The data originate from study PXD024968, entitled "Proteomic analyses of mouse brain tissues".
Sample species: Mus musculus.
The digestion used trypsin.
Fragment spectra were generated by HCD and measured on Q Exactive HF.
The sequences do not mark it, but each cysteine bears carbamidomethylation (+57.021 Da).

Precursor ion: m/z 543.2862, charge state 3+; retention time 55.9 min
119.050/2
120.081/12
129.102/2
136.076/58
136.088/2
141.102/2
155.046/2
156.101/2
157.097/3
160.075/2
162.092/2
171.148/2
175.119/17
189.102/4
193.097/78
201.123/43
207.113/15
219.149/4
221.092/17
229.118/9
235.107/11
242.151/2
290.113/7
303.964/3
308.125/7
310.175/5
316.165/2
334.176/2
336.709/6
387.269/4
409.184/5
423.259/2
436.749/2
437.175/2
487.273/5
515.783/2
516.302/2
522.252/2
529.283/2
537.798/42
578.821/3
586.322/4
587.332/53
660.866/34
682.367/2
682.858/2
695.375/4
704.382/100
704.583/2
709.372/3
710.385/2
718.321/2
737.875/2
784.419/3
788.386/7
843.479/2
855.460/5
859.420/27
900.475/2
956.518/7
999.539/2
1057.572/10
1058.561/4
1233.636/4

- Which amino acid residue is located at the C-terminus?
  Arginine (R).

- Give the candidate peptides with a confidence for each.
  GYSFVTTAEREIVR, 99%

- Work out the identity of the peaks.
  175.119 = y1, 387.269 = y3, 336.709 = y5++, 436.749 = y7++, 487.273 = y8++, 537.798 = y9++, 587.332 = y10++, 660.866 = y11++, 704.382 = y12++, 221.092 = b2, 308.125 = b3, 855.460 = y7-NH3, 956.518 = y8-NH3, 1057.572 = y9-NH3, 529.283 = y9-NH3++, 578.821 = y10-NH3++, 695.375 = y12-H2O++, 290.113 = b3-H2O, 193.097 = a2, 201.123 = int. VT, 207.113 = int. SF-CO, 235.107 = int. SF, 316.165 = int. SFV-H2O, 334.176 = int. SFV, 120.081 = F immonium, 136.076 = Y immonium

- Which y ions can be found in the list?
  y1, y3, y5, y7, y8, y9, y10, y11 and y12.

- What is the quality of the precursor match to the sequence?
  With a calculated m/z of 543.2861, the error comes to +0.1 ppm.

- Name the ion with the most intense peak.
  The signal at m/z 704.382 is annotated y12++: the last 12 residues (SFVTTAEREIVR), charge 2+.

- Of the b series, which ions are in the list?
  b2 and b3.